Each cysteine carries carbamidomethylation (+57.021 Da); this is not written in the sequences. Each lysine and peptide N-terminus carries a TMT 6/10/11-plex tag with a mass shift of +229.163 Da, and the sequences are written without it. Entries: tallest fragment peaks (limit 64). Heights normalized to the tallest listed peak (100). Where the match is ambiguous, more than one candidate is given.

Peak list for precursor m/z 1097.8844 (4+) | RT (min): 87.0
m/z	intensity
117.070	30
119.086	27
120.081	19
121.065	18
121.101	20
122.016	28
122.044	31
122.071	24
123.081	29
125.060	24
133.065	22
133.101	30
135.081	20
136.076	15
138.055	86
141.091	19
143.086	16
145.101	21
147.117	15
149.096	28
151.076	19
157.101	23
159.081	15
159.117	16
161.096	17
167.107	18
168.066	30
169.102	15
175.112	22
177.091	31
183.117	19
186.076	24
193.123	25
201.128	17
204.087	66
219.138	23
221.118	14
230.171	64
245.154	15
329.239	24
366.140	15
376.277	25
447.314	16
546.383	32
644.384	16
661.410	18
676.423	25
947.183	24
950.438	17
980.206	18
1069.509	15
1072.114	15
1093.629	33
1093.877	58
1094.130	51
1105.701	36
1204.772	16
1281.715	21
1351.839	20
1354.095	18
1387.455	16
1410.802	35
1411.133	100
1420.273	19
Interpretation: VSVEIEKPREELFQLFSYGEVVFVSKDVAK
Reliability: high, 90%
Chemical formula: C193[13C]16H331N41[15N]4O56 | Cleavages seen: 12 of 29 | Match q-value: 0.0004 | Protein: Ketohexokinase (Khk, P97328) | Residues: 168-197 | Taxon: Mus musculus | Neutral mass: 4387.508 Da
Peak annotations: y1 at 376.277, y2 at 447.314, y3 at 546.383, y4 at 661.410, y6 at 1105.701, y7 at 1204.772, y8 at 1351.839, y8++ at 676.423, y29+++ at 1354.095, b1 at 329.239, b4 at 644.384, b14++ at 1072.114, b20++ at 1420.273, b20+++ at 947.183, b21+++ at 980.206, b27+++ at 1281.715, parent-NH3++++ at 1093.629, immonium F at 120.081, immonium Y at 136.076, whole tag at 230.171, parent-NH3++++ M+1 at 1093.877, parent-NH3++++ M+2 at 1094.130

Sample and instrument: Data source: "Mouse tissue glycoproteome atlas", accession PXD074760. The sample originates from Mus musculus. RIPA lysis, acetone precipitation, reduction/alkylation, trypsin digestion, TMT11plex labelling per tissue (5 male, 5 female, pooled reference), ZIC-HILIC glycopeptide enrichment; nanoLC on Aurora column, Orbitrap Exploris 240, positive DDA, stepped HCD for glycopeptides. Recorded for this sample: strain: C57BL/6N; material: small intestine; extract: glycopeptide enriched (ZIC-HILIC); sex: 5 male and 5 female mice plus pooled reference in one TMT set. The sample was digested using trypsin. Note that the data were acquired on Orbitrap Exploris 240 with HCD fragmentation.